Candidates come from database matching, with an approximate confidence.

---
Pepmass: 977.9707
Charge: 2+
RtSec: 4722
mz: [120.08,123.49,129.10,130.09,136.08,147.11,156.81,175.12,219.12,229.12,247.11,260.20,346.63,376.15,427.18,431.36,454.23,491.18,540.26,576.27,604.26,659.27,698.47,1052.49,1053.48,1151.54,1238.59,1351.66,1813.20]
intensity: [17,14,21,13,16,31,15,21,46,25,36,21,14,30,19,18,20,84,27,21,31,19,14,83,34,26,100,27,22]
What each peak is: y1+ +K 147.11, y2+ +L 260.20, y9+ 1052.49, y10+ +V 1151.54, y11+ +S 1238.59, y12+ +I 1351.66, b2+ +M[+15.9949]V 247.11, b3+ +E 376.15, b4+ +D 491.18, b5+ +L 604.26, y1-H2O+ 129.10, y1-NH3+ 130.09, b4-CH4SO+ 427.18, b5-CH4SO+ 540.26, a2+ 219.12, a5+ 576.27, int(VE) 229.12, immonium F 120.08
Peptide call: M[+15.9949]VEDLISVGEEESFNLK 99%
Modified residues: oxidation on M1; Molecular formula: C84H135N19O32S; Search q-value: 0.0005; Protein match: HEAT repeat-containing protein 1 (HEATR1, Q9H583); Residues: 683-699; Organism: Homo sapiens; Order taken from the database: M1-V2, G9-N15

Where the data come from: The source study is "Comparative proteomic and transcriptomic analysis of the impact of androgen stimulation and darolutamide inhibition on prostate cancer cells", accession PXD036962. Origin (species): Homo sapiens. Recorded for this sample: strain: VCaP; material: prostate cancer cell line. For digestion, trypsin was used. Acquired on Q Exactive Plus with HCD.